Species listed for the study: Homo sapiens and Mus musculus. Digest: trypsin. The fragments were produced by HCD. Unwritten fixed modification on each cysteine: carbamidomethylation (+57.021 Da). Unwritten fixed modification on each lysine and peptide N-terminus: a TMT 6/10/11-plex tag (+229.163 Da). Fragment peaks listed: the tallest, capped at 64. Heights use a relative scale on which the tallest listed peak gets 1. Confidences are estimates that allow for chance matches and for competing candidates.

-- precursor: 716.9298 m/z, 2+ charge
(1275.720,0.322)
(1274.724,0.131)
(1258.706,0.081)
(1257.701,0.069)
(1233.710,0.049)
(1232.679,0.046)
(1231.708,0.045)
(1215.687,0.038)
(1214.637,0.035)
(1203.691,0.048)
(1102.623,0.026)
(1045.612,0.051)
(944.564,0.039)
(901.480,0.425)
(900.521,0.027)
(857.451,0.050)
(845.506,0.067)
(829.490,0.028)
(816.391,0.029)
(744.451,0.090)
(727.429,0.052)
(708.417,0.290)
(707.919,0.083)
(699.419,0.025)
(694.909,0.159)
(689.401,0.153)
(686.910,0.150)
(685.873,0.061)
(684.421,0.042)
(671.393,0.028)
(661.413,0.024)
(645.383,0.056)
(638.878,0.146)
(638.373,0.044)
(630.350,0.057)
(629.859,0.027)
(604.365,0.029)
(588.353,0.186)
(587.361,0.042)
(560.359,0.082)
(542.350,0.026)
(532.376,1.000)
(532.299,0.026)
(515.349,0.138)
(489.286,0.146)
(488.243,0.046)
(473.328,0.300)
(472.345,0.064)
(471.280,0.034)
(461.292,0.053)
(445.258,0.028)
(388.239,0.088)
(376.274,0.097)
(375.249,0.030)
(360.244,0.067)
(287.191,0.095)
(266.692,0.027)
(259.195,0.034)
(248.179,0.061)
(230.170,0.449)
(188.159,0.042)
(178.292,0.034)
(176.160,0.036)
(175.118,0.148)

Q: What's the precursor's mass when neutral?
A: Take the m/z, subtract 1.00728, multiply what remains by 2, and you get 1431.845 Da.

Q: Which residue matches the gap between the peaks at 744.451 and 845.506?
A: The observed gap, 101.055, agrees with the residue mass of threonine (T), 101.048.

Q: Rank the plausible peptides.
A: GTTVTPDKR [0.99]

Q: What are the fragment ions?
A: 532.38 [y2]; 230.17 [tag ion]; 901.48 [b7]; 708.42 [precursor-NH3^2]; 588.35 [b4]; 689.40 [b5]; 175.12 [y1]; 489.29 [b3]; 515.35 [y2-NH3]; 287.19 [b1]; 744.45 [y4]; 388.24 [b2]; 707.92 [precursor-H2O^2]; 560.36 [a4]; 360.24 [a2]; 845.51 [y5]; 461.29 [a3]; 727.43 [y4-NH3]; 1045.61 [y7]; 944.56 [y6]; 259.20 [a1]; 471.28 [b3-H2O]; 671.39 [b5-H2O]

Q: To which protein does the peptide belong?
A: Proteasomal ubiquitin receptor ADRM1 (ADRM1, Q16186, Homo sapiens), residues 35 to 43; number of other genes with the same peptide: 2.

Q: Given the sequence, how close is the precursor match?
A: The computed m/z is 716.9298; the error is therefore -0.1 ppm.